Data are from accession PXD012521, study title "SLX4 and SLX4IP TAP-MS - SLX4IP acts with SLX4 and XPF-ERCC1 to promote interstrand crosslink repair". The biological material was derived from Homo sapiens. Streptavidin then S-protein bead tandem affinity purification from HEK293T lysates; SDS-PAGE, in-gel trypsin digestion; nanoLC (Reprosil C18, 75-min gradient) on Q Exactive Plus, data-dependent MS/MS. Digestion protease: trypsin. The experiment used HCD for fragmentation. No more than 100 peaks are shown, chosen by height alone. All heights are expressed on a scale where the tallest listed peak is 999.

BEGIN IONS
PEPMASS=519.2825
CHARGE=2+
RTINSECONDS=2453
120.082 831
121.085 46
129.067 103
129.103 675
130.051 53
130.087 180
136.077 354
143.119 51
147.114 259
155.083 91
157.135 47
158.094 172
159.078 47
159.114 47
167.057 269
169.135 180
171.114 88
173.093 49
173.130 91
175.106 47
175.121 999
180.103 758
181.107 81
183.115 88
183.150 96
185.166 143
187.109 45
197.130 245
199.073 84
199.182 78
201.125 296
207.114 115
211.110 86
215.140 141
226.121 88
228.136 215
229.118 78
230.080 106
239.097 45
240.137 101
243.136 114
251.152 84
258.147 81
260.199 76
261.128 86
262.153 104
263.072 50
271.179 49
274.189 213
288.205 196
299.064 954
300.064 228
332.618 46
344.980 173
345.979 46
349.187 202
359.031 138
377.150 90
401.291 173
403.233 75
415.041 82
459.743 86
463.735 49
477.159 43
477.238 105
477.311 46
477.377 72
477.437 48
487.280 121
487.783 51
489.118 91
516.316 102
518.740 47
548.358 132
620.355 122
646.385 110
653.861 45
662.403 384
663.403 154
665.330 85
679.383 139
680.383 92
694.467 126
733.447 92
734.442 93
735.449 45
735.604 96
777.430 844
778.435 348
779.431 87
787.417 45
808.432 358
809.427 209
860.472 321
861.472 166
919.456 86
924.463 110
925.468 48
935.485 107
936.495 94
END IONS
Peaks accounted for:
- 175.12: y1
- 288.21: y2
- 401.29: y3
- 548.36: y4
- 662.40: y5
- 777.43: y6
- 924.46: y7
- 261.13: b2
- 158.09: y1-NH3
- 271.18: y2-NH3
- 860.47: y7-CH4SO
- 197.13: b2-CH4SO
- 487.28: parent-CH4SO++
- 377.15: internal DNF
- 120.08: immonium F
- 121.09: immonium F iso1
- 487.78: parent-CH4SO++ iso1
- 663.40: y5 iso1
- 778.44: y6 iso1
- 861.47: y7-CH4SO iso1
- 925.47: y7 iso1
ID: LM(ox)DNFLIR
Match probability: 99%
Monoisotopic mass: 1036.5376 Da
Cleavages seen: 7 of 7
Protein match: E3 ubiquitin-protein ligase RAD18 (RAD18, Q9NS91)
Position in protein: 132-139
Protein's organism: Homo sapiens
Measured neutral mass: 1036.550 Da
Order not shown by the fragments: none